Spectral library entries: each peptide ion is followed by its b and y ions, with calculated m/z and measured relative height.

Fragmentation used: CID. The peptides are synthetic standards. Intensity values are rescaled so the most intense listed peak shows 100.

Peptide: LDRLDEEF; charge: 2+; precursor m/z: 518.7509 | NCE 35
<peaks>
[166.086, 34] y(1)
[229.118, 4] b(2)
[295.129, 5] y(2)
[371.690, 5] b(6)^2
[385.219, 6] b(3)
[404.695, 6] y(6)^2
[424.171, 3] y(3)
[436.211, 68] b(7)^2
[462.209, 3] y(7)^2
[498.303, 9] b(4)
[539.198, 2] y(4)
[613.330, 16] b(5)
[652.282, 4] y(5)
[742.373, 31] b(6)
[808.384, 5] y(6)
[871.416, 100] b(7)
[923.411, 2] y(7)
</peaks>

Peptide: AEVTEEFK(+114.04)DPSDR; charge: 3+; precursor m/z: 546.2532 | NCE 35
<peaks>
[201.087, 10] b(2)
[237.619, 4] y(4)^2
[300.155, 4] b(3)
[377.178, 2] y(3)
[401.203, 2] b(4)
[416.201, 8] y(6)^2
[474.231, 19] y(4)
[489.736, 7] y(7)^2
[524.751, 8] b(8)^2
[530.246, 2] b(5)
[554.257, 1] y(8)^2
[582.264, 9] b(9)^2
[589.258, 12] y(5)
[618.778, 6] y(9)^2
[659.288, 2] b(6)
[669.302, 42] y(10)^2
[718.836, 100] y(11)^2
[783.358, 3] y(12)^2
[806.357, 2] b(7)
[831.396, 1] y(6)
[1163.521, 1] b(9)
</peaks>

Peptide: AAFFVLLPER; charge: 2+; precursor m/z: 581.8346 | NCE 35
<peaks>
[175.119, 1] y(1)
[290.150, 7] b(3)
[401.214, 100] y(3)
[437.218, 13] b(4)
[510.797, 15] y(8)^2
[514.298, 81] y(4)
[536.287, 42] b(5)
[627.382, 65] y(5)
[649.371, 64] b(6)
[726.451, 25] y(6)
[762.455, 77] b(7)
[873.519, 12] y(7)
[1020.588, 2] y(8)
</peaks>

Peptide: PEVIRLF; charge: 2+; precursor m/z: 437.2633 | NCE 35
<peaks>
[166.086, 9] y(1)
[227.103, 48] b(2)
[279.170, 3] y(2)
[298.182, 7] b(5)^2
[326.171, 18] b(3)
[354.724, 16] b(6)^2
[548.355, 34] y(4)
[595.356, 3] b(5)
[647.424, 100] y(5)
[708.440, 6] b(6)
[776.466, 20] y(6)
</peaks>

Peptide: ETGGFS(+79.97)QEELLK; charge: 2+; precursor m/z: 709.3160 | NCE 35
<peaks>
[231.098, 9] b(2)
[260.197, 31] y(2)
[288.119, 16] b(3)
[345.140, 13] b(4)
[373.281, 56] y(3)
[380.216, 2] y(6)^2
[492.209, 73] b(5)
[502.324, 54] y(4)
[537.249, 24] y(8)^2
[565.760, 39] y(9)^2
[594.271, 87] y(10)^2
[631.366, 78] y(5)
[644.795, 86] y(11)^2
[759.425, 26] y(6)
[787.266, 10] b(7)
[916.308, 35] b(8)
[926.423, 100] y(7)
[1045.351, 11] b(9)
[1073.491, 20] y(8)
[1130.513, 15] y(9)
[1158.435, 9] b(10)
[1187.534, 29] y(10)
[1271.519, 35] b(11)
[1288.582, 4] y(11)
</peaks>

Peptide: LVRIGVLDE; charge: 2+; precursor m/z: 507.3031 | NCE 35
<peaks>
[148.060, 5] y(1)
[213.160, 12] b(2)
[263.087, 47] y(2)
[270.187, 2] b(5)^2
[369.261, 35] b(3)
[376.171, 33] y(3)
[433.777, 40] b(8)^2
[450.761, 5] y(8)^2
[475.240, 14] y(4)
[482.345, 30] b(4)
[532.261, 9] y(5)
[539.366, 12] b(5)
[638.435, 81] b(6)
[645.345, 49] y(6)
[751.519, 100] b(7)
[801.446, 47] y(7)
[866.546, 47] b(8)
[900.515, 9] y(8)
</peaks>

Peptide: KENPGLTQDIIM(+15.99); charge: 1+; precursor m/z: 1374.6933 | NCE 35
<peaks>
[639.346, 8] b(6)
[736.355, 2] y(6)
[740.394, 7] b(7)
[868.452, 9] b(8)
[906.460, 2] y(8)
[983.479, 41] b(9)
[1003.513, 37] y(9)
[1096.563, 44] b(10)
[1117.556, 10] y(10)
[1209.647, 100] b(11)
[1246.598, 3] y(11)
</peaks>